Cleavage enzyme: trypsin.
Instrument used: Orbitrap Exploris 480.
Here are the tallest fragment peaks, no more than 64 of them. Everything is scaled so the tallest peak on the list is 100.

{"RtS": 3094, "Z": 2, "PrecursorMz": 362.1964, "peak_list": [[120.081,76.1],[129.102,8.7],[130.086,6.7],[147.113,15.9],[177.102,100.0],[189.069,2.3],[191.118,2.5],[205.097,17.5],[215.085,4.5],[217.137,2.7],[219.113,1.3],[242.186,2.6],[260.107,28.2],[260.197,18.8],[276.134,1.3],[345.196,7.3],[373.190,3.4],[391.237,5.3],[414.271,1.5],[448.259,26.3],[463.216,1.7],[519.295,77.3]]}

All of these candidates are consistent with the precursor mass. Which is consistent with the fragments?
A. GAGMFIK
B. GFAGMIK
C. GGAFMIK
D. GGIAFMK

Candidate B.

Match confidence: very likely
Explained peaks: {"a2+": 177.102, "y5+": 519.295, "F immonium": 120.081, "internal AGM": 260.107, "y4+": 448.259, "y2+": 260.197, "b2+": 205.097, "y1+": 147.113, "y1-H2O+": 129.102, "y1-NH3+": 130.086, "y3+": 391.237, "internal AGMI": 373.190, "y2-H2O+": 242.186, "internal FA-CO": 191.118, "internal GM": 189.069, "b3+": 276.134, "internal FA": 219.113}